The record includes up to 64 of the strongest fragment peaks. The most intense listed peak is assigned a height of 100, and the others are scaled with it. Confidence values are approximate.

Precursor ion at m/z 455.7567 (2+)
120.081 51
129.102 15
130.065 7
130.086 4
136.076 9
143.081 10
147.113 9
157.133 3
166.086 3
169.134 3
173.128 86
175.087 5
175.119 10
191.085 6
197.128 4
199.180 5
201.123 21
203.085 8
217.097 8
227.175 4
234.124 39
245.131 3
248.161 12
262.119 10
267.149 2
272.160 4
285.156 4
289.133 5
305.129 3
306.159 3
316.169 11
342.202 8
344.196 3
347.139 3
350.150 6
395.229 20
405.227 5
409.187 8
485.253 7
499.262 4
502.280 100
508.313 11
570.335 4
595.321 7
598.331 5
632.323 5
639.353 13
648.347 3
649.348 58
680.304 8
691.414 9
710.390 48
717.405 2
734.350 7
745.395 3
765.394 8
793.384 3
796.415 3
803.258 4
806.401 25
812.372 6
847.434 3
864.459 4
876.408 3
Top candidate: SLAMIFTK
Confidence in the match: 0.99
Also possible: none
Mods: none | Molecular formula: C42H71N9O11S | Theoretical neutral mass: 909.4994 Da | Precursor mass error: -0.6 ppm | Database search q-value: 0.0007 | Observed mass: 909.499 Da | Stretches of unproven order: S1-L2
Assigned peaks:
y_1: 147.113
y_2: 248.161
y_3: 395.229
y_4: 508.313
y_5: 639.353
y_6: 710.390
b_2: 201.123
b_3: 272.160
y_1-H2O: 129.102
y_1-NH3: 130.086
a_2: 173.128
int LAM: 316.169
immonium F: 120.081

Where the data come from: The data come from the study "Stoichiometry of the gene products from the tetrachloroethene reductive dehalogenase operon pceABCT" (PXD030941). Protease: trypsin. Acquisition was done on Orbitrap Exploris 480.